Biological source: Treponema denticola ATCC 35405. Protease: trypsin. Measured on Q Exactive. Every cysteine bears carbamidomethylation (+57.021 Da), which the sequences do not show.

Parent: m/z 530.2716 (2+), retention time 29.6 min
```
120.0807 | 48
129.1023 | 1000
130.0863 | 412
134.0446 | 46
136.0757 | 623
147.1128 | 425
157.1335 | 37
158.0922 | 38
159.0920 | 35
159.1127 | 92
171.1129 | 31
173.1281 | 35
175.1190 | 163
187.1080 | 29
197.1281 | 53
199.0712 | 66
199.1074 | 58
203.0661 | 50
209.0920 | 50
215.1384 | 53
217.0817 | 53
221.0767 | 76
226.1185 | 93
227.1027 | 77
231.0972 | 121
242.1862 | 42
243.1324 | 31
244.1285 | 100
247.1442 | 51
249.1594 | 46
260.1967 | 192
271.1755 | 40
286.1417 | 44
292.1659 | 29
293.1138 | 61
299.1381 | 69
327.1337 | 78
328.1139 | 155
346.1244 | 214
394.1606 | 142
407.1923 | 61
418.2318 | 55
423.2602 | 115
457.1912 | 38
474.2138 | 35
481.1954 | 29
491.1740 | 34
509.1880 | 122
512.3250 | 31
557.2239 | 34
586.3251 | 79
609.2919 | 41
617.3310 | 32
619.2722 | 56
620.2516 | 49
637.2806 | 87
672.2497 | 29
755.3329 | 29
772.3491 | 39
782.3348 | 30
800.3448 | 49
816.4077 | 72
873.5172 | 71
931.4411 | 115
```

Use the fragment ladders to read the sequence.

The precursor at m/z 530.2716 with charge 2+ has a neutral mass of 1058.529 Da.

Starting from water plus a proton (19.018), the y series reads from the C-terminus:
y1 147.1128: +128.0950 = K
y2 260.1967: +113.0839 = L/I
y3 423.2602: +163.0635 = Y
y4 586.3251: +163.0649 = Y
y6 816.4077: +230.0826 = a mass that would fit E + T
y7 931.4411: +115.0334 = D
From: last y ion; to: whole peptide (MH+); difference: 128.09 = K

Reading from the N-terminal end, the b series starts at a proton (1.007):
b2 244.1285: +243.1212 = a mass that would fit D + K, or R + S
b4 474.2138: +230.0853 = a mass that would fit E + T
b5 637.2806: +163.0668 = Y
b6 800.3448: +163.0642 = Y
MH+ - H2O - last b ion: 241.18 = a mass that would fit K + L/I

From these steps alone: KD{230.0853}YYLK. Mass does not tell L from I, so L stands for either.

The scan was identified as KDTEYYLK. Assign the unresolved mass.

TE weighs 230.090, for the gap of 230.0853.
Total: 1058.528 Da calculated, 1058.529 Da from the precursor.

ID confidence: 0.99
Peak assignments: y1-18 129.1023, y1-17 130.0863, Y immonium 136.0757, y1 147.1128, internal-DT-18 199.0712, internal-DT 217.0817, b2-18 226.1185, b2-17 227.1027, internal-TE 231.0972, y2-18 242.1862, b2 244.1285, y2 260.1967, internal-EY 293.1138, internal-YY-28 299.1381, internal-YY 327.1337, internal-DTE-18 328.1139, internal-DTE 346.1244, internal-TEY 394.1606, y3 423.2602, b4-17 457.1912, b4 474.2138, internal-DTEY 509.1880, internal-TEYY 557.2239, y4 586.3251, b5-18 619.2722, b5-17 620.2516, b5 637.2806, a6 772.3491, b6-18 782.3348, b6 800.3448, y6 816.4077, y7 931.4411